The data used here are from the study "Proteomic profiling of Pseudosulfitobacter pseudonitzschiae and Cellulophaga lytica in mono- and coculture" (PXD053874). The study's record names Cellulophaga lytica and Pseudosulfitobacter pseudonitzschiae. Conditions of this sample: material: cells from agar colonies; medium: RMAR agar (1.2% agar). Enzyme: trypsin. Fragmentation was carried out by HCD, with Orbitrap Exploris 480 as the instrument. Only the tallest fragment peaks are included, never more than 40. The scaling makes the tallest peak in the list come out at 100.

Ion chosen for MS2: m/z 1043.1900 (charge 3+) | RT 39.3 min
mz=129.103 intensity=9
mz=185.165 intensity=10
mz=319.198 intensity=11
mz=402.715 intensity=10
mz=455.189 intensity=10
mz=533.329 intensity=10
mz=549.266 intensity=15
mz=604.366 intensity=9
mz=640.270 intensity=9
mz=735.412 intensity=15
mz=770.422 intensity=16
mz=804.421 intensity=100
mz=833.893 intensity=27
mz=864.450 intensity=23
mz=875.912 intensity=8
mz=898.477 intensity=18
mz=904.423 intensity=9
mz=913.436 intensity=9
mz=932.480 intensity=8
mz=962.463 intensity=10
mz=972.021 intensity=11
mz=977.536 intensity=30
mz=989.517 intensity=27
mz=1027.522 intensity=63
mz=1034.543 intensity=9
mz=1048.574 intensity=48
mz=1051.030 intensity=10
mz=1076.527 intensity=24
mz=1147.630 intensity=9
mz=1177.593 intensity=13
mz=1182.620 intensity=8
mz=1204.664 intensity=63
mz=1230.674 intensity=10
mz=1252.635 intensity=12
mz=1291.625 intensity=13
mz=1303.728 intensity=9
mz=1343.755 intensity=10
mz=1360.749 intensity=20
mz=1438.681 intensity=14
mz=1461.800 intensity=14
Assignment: LVYSAHVQEPGANDNATGVGVALEMATLTAK (probable)
Molecular formula: C135H219N37O46S
Monoisotopic mass: 3126.5656 Da
Error: -5.6 ppm
Explained intensity: 61%
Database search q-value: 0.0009
From protein: Carboxypeptidase Q (Celly_1188, F0RG50)
Residues: 280-310
Measured neutral mass: 3126.548 Da
Order taken from the database: L1-V7, P10-A12, N13-A16, T27-L28, T29-K31
Assigned peaks: y1-H2O (129.103); a2 (185.165); y3 (319.198); int. PGAND (455.189); y5 (533.329); y6 (604.366); y7 (735.412); b7 (770.422); b16²⁺ (833.893); y8 (864.450); b17-NH3²⁺ (875.912); b8 (898.477); b18-NH3²⁺ (904.423); b19²⁺ (962.463); y9 (977.536); b9 (1027.522); y10 (1048.574); y22²⁺ (1051.030); y11 (1147.630); y12 (1204.664); b12 (1252.635); y13 (1303.728); y14 (1360.749); y15 (1461.800)